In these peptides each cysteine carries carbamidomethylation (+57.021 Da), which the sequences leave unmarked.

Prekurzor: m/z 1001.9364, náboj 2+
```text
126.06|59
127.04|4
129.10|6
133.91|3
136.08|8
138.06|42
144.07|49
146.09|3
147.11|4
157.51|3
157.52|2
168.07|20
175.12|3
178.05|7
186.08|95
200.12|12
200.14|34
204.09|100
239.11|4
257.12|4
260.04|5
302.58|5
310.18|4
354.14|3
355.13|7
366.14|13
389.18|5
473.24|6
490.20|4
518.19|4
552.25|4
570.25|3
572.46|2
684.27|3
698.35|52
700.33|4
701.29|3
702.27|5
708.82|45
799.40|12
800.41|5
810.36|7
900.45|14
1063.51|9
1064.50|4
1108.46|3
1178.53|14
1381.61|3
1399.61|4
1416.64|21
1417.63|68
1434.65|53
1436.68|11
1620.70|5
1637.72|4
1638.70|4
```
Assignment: QQDYTTPQYYK with O-linked sugar of composition HexNAc2Hex1 (+568.212 Da); the site is not settled
Assignment confidence: fairly high
Close rivals: none in contention
Neutral mass: 2001.858 Da
Peak identities: 129.10 y1-H2O, 136.08 imm. Y, 138.06 oxonium HexNAc fragment, 144.07 oxonium HexNAc fragment, 147.11 y1, 168.07 oxonium HexNAc-2H2O, 186.08 oxonium HexNAc-H2O, 204.09 oxonium HexNAc, 239.11 b2-H2O, 257.12 b2, 310.18 y2, 354.14 b3-H2O, 355.13 b3-NH3, 366.14 oxonium HexHexNAc, 389.18 internal PQY, 473.24 y3, 518.19 b4-NH3, 552.25 internal PQYY, 698.35 y5, 799.40 y6, 900.45 y7, 1063.51 y8, 1108.46 b9-NH3, 1178.53 y9, 1434.65 Y0, 1637.72 Y1

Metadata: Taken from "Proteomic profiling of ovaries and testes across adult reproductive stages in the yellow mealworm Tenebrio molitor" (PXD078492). organism=Tenebrio molitor. The study profiles the proteomes of adult yellow mealworm gonads to follow reproductive ageing. Ovaries and testes were taken from one eclosion cohort at 1, 20 and 50 days after eclosion: newly emerged adults, peak oviposition and post-peak. Sample conditions: material: ovary; time: 1 days post-eclosion. The proteins were cleaved with trypsin. Instrument: Q Exactive HF (fragmentation by HCD).